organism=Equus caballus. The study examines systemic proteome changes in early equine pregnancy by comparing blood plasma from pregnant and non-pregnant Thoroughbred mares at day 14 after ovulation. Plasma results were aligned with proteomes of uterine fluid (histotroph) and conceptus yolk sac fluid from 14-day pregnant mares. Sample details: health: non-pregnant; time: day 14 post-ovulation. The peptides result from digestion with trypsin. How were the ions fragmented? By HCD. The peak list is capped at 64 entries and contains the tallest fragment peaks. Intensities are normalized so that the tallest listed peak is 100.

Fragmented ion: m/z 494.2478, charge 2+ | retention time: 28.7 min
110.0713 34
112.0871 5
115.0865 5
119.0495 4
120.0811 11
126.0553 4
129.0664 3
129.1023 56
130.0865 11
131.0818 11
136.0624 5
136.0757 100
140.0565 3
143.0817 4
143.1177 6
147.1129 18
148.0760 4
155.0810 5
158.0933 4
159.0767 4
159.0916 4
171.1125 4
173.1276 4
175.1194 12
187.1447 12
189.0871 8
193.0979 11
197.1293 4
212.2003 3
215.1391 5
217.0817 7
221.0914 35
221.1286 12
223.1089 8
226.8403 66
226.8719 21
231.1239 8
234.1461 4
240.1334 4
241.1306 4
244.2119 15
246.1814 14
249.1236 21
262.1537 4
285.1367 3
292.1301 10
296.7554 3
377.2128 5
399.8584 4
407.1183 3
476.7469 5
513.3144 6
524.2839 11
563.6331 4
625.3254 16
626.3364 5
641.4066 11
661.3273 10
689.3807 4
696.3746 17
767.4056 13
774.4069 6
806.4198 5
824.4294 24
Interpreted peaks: 377.2128: y3, 524.2839: y4, 625.3254: y5, 696.3746: y6, 767.4056: y7, 824.4294: y8, 221.0914: b2, 292.1301: b3, 806.4198: y8-H2O, 193.0979: a2, 112.0871: imm R-NH3, 120.0811: imm F, 136.0757: imm Y
ID: YGAATFTRT
Estimated probability: 99%
PTMs: none; Chemical formula: C44H66N12O14; Theoretical neutral mass: 986.4821 Da; Error: -1.1 ppm; Share of listed intensity explained: 35%; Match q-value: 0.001; Source protein: Alpha-2-macroglobulin (A2M, F6RI47); Residues: 1267-1275; Species: Equus caballus; Neutral mass: 986.481 Da; Specificity: one end was not made by the enzyme; Order not shown by the fragments: T7-T9